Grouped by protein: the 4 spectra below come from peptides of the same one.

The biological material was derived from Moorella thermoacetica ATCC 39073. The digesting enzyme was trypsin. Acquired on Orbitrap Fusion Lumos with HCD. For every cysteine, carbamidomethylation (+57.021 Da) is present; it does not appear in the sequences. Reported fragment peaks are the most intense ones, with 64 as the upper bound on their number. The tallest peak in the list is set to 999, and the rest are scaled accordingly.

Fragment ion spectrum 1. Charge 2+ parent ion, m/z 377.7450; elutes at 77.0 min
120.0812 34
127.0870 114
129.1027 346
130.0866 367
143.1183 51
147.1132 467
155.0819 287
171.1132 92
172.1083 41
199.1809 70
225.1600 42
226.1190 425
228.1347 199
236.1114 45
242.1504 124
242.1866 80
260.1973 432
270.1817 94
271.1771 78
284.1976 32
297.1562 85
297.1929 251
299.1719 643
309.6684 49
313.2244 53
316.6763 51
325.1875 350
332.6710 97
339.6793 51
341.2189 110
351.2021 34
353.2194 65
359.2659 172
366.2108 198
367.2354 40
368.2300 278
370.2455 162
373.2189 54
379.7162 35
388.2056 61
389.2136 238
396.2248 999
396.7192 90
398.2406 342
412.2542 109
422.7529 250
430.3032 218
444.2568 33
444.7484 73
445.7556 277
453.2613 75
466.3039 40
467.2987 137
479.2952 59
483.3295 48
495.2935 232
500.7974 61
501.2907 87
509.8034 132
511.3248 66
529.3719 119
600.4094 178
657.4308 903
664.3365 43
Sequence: PGAVAVLK
Confidence: near certain
Peak identities: 127.0870: a2; 129.1027: y1-H2O; 130.0866: y1-NH3; 143.1183: int(AV-CO); 147.1132: y1; 155.0819: b2; 171.1132: int(AV); 226.1190: b3; 228.1347: int(GAV); 242.1504: int(AVA); 242.1866: y2-H2O; 260.1973: y2; 270.1817: int(VAV); 284.1976: int(AVL); 297.1929: a4; 299.1719: int(GAVA); 325.1875: b4; 341.2189: int(AVAV); 359.2659: y3; 368.2300: a5; 396.2248: b5; 430.3032: y4; 467.2987: a6; 495.2935: b6; 529.3719: y5; 600.4094: y6; 657.4308: y7

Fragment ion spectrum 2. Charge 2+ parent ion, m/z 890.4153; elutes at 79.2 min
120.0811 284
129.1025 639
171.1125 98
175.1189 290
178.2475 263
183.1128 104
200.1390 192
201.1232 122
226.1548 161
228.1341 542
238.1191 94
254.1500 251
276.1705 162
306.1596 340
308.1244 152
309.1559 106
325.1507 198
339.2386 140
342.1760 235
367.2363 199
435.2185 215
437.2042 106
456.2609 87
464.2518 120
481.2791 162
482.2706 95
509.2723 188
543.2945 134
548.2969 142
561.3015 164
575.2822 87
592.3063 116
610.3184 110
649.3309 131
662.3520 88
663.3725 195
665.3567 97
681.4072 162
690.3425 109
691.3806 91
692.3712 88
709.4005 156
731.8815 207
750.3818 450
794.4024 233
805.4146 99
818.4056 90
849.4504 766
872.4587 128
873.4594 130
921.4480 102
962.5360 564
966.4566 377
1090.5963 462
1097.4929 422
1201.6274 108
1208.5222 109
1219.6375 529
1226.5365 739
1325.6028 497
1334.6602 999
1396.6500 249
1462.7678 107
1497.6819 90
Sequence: GAGPTAVEMGDETELFR
Confidence: near certain
Peak identities: 120.0811: imm F; 175.1189: y1; 665.3567: y5; 794.4024: y6; 966.4566: y8; 1097.4929: y9; 1208.5222: y10-H2O; 1226.5365: y10; 1325.6028: y11; 1396.6500: y12; 1497.6819: y13

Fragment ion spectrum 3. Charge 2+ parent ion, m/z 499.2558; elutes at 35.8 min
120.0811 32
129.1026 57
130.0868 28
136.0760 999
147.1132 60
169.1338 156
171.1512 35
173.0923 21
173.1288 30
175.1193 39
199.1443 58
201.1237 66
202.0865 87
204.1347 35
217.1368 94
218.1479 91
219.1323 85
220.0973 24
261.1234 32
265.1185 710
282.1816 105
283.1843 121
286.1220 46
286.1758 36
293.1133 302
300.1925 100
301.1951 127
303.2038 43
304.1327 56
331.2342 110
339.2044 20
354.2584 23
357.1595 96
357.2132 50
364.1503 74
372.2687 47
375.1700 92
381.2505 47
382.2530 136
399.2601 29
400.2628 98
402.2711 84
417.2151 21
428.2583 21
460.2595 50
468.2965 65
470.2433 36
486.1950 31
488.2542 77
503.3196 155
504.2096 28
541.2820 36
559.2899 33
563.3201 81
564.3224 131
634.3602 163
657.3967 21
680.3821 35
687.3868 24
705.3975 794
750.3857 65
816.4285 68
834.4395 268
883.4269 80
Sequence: YEAMTALAK
Confidence: near certain
Peak identities: 129.1026: y1-H2O; 130.0868: y1-NH3; 136.0760: imm Y; 147.1132: y1; 173.0923: int(TA); 201.1237: y2-NH3; 218.1479: y2; 265.1185: a2; 286.1220: int(AMT-H2O); 286.1758: int(TAL); 293.1133: b2; 304.1327: int(AMT); 331.2342: y3; 357.2132: int(TALA); 364.1503: b3; 375.1700: int(AMTA); 402.2711: y4; 417.2151: int(MTAL); 503.3196: y5; 634.3602: y6; 687.3868: y7-H2O; 705.3975: y7; 816.4285: y8-H2O; 834.4395: y8

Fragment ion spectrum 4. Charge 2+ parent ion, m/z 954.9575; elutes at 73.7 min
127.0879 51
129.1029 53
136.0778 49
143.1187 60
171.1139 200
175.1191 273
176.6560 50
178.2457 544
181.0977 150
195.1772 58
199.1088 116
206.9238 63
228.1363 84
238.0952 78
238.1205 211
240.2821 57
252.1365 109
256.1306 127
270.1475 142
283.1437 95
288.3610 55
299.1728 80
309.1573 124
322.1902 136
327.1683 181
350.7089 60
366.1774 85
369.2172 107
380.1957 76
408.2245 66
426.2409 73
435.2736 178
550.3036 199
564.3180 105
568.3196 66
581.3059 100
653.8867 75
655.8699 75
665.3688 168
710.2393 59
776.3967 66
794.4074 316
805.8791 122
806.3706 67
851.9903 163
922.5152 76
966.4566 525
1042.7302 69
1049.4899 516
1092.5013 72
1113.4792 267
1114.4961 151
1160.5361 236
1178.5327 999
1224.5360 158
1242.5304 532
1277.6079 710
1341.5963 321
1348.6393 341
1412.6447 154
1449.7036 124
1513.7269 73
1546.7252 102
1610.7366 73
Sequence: LGAGPTAVEM[Oxidation]GDETELFR
Confidence: near certain
Peak identities: 143.1187: a2; 171.1139: b2; 175.1191: y1; 238.1205: int(GPT-H2O); 252.1365: int(PTA-H2O); 256.1306: int(GPT); 270.1475: int(PTA); 283.1437: int(GAGP); 299.1728: b4; 322.1902: y2; 327.1683: int(AGPT); 369.2172: int(PTAV); 435.2736: y3; 550.3036: b7-H2O; 564.3180: y4; 568.3196: b7; 665.3688: y5; 776.3967: y6-H2O; 794.4074: y6; 805.8791: y14++; 966.4566: y8; 1049.4899: y9-CH4SO; 1113.4792: y9; 1178.5327: y10-CH4SO; 1224.5360: y10-H2O; 1242.5304: y10; 1277.6079: y11-CH4SO; 1341.5963: y11; 1348.6393: y12-CH4SO; 1412.6447: y12; 1610.7366: y14

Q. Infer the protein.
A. Corrinoid/iron-sulfur protein large subunit (acsC, Q07340).

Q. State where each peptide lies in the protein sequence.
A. LGAGPTAVEMGDETELFR (66-83), GAGPTAVEMGDETELFR (67-83), YEAMTALAK (190-198), PGAVAVLK (408-415).

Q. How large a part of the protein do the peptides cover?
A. Coverage by residue: 35 of 446 (8%).